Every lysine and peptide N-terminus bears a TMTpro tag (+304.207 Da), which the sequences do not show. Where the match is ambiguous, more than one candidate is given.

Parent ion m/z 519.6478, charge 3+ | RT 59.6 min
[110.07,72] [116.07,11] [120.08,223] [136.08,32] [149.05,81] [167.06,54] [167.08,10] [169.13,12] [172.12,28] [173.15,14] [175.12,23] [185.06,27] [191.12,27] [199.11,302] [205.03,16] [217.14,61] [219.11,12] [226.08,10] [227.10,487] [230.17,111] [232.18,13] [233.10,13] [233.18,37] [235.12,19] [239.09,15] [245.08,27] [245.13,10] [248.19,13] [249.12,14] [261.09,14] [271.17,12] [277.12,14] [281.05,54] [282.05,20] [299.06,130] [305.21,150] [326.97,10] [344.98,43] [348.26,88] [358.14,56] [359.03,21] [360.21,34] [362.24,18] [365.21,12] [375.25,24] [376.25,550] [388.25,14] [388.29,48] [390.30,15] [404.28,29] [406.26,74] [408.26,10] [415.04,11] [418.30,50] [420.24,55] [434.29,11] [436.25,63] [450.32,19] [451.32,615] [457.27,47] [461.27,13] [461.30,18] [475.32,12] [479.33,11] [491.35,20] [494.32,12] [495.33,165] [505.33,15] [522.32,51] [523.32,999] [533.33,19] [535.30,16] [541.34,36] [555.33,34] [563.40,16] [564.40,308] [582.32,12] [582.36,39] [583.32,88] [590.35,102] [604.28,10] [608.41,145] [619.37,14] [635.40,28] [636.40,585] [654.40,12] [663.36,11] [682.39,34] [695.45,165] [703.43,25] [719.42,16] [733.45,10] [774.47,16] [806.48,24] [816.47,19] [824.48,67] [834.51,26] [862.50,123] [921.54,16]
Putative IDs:
  AFIPEMLK, probability 99%
Chemical formula: C61[13C]14H123N11[15N]4O17S
Theoretical neutral mass: 1555.9293 Da
Intensity explained: 70%
Bond coverage: 7 of 7
Measured neutral mass: 1555.922 Da
Order not fixed by the main ion series: none
Peak assignments: {"120.08": "imm(F)", "199.11": "int PE-CO", "217.14": "int ML-CO", "227.10": "int PE", "233.10": "int EM-CO", "245.13": "int ML", "261.09": "int EM", "305.21": "intact tag", "348.26": "a1+", "358.14": "int PEM", "376.25": "b1+", "434.29": "y1-NH3+", "451.32": "y1+", "461.27": "y5++", "495.33": "a2+", "523.32": "b2+", "564.40": "y2+", "608.41": "a3+", "636.40": "b3+", "695.45": "y3+", "733.45": "b4+", "806.48": "y4-H2O+", "824.48": "y4+", "834.51": "a5+", "862.50": "b5+", "921.54": "y5+"}

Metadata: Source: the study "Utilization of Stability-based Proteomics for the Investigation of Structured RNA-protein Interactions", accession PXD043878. The biological material was derived from Homo sapiens. Sample details: strain: LNCaP; material: nuclear lysate. Cleavage enzyme: trypsin. Spectra were acquired by HCD fragmentation; the instrument was Orbitrap Exploris 480.